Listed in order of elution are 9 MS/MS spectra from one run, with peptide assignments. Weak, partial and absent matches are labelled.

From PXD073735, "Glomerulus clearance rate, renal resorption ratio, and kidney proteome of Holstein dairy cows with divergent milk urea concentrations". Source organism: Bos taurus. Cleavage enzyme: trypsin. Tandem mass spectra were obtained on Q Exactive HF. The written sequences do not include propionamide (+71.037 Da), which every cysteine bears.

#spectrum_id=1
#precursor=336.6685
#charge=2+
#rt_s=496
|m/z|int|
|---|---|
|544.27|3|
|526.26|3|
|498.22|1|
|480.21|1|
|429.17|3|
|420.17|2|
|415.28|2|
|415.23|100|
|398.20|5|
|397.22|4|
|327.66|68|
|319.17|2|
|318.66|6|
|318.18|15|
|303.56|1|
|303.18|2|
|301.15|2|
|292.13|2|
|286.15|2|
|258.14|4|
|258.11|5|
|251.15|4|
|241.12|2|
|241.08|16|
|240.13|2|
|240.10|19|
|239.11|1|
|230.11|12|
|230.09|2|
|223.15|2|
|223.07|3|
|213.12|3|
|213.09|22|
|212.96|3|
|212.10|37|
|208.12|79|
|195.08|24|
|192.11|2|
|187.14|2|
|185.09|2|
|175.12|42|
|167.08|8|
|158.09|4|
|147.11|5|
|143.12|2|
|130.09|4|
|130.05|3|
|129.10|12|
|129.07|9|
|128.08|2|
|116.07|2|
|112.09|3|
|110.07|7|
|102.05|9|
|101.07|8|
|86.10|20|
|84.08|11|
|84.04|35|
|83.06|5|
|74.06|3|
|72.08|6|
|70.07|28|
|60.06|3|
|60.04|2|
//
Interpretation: unidentified
Measured neutral mass: 671.322 Da

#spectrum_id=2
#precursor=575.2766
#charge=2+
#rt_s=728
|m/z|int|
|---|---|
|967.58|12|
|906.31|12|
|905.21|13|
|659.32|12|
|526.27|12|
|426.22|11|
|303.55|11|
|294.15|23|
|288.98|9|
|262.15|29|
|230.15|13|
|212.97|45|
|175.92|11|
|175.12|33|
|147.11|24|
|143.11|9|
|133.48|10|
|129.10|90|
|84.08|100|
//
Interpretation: none found
Measured neutral mass: 1148.539 Da

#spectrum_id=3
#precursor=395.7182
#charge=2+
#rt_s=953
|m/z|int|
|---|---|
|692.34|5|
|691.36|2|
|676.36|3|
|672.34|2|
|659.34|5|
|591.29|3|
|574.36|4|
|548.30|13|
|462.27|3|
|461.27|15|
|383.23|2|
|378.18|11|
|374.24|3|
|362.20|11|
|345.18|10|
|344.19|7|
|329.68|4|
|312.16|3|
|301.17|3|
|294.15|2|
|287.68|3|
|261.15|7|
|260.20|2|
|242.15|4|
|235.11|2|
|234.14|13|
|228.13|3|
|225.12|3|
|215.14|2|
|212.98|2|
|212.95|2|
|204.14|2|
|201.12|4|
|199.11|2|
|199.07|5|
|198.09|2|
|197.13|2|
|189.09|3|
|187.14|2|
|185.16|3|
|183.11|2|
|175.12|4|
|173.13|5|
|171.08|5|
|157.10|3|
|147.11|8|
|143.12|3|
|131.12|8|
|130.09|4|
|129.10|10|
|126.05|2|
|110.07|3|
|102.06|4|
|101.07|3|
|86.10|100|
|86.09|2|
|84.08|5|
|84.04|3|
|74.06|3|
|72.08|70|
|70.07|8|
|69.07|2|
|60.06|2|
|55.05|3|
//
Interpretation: ESLVQSK (prob. 90%)
Chemical formula: C33H59N9O13
Intensity explained: 67%
Bond coverage: 5 of 6
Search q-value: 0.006
Species: Bos taurus
Measured neutral mass: 789.422 Da
Peaks accounted for:
ion	m/z
imm(V)	72.08
imm(E-H2O)	84.04
imm(K-NH3)	84.08
imm(L/I)	86.10
imm(Q)	101.07
a1	102.06
y1-H2O	129.10
y1-NH3	130.09
y1	147.11
internal-SL-CO	173.13
internal-SL-H2O	183.11
a2	189.09
b2-H2O	199.07
internal-SL	201.12
internal-VQ	228.13
y2	234.14
y5(2+)	287.68
b3-H2O	312.16
y3-H2O	344.19
y3-NH3	345.18
y3	362.20
y4	461.27
y5	574.36

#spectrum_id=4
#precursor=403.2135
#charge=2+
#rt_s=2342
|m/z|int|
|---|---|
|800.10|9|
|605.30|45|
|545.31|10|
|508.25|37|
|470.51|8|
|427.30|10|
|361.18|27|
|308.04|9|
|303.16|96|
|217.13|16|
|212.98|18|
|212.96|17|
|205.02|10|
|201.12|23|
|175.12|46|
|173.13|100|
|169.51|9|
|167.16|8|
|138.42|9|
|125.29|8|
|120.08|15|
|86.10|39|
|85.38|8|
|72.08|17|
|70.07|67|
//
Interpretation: SLPFGER (prob. 70%)
Measured neutral mass: 804.412 Da
Peaks accounted for:
ion	m/z
imm(P)	70.07
imm(L/I)	86.10
imm(F)	120.08
a2	173.13
y1	175.12
b2	201.12
y5(2+)	303.16
y3	361.18
y4	508.25
y5	605.30

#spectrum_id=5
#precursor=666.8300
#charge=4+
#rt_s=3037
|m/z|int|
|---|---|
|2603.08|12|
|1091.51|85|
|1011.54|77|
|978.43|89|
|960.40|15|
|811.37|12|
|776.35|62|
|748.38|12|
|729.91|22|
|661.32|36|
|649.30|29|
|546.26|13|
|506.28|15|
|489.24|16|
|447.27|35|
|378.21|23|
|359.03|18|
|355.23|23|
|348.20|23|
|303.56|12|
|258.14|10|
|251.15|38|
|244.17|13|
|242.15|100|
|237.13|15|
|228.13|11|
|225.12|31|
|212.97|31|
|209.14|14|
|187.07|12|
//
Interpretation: no peptide assigned
Measured neutral mass: 2663.291 Da

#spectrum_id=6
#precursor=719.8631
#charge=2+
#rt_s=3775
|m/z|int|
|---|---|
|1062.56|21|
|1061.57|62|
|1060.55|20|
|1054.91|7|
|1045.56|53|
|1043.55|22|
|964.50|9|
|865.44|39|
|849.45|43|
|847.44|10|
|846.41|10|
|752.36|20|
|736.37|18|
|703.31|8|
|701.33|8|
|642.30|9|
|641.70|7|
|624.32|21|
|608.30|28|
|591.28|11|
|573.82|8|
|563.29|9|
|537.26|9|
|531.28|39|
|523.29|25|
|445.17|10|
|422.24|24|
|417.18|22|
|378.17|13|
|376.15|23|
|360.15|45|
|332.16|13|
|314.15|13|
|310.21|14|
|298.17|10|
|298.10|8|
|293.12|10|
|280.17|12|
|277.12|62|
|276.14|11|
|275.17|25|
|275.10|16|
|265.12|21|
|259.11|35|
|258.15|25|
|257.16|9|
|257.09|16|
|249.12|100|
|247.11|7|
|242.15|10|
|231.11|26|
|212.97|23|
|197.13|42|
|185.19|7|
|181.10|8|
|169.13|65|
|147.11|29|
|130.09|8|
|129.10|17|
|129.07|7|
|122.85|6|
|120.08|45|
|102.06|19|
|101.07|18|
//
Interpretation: not identified
Measured neutral mass: 1437.712 Da

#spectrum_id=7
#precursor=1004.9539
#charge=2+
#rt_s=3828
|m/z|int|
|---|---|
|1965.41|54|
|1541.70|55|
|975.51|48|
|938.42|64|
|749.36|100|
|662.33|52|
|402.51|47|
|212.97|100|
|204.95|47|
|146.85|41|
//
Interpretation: SQWESPSPTPSYRDSER (prob. 30%)
Measured neutral mass: 2007.893 Da
Peaks accounted for:
ion	m/z
y5	662.33

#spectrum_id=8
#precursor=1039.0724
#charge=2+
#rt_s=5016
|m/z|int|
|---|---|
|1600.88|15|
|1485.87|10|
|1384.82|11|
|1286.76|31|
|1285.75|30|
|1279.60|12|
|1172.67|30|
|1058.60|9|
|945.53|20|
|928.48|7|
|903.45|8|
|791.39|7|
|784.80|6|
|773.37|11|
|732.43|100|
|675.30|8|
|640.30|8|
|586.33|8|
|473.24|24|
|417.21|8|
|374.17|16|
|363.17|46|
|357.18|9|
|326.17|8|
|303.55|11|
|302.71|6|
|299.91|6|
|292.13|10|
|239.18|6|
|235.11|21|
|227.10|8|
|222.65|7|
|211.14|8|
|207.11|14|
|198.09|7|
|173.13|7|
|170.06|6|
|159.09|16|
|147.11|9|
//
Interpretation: no peptide assigned
Measured neutral mass: 2076.130 Da
Several fragments fit a peptide of similar m/z: AYQIDTVINLNVPFEVIK [z=2] - y1 147.11, b2 235.11, b3 363.17, y6 732.43, y10 1172.67, y11 1285.75, y12 1384.82, y13 1485.87

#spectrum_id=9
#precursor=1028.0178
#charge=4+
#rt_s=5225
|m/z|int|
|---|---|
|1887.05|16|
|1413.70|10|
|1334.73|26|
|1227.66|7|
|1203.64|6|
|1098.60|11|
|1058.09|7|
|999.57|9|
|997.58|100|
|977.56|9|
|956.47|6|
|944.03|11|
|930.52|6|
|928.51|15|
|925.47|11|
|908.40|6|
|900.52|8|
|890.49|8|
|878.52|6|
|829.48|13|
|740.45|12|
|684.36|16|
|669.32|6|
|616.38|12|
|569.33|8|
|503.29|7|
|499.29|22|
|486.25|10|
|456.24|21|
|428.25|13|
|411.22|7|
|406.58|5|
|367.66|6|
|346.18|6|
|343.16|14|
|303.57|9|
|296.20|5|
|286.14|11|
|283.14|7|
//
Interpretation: no reliable match
Measured neutral mass: 4108.042 Da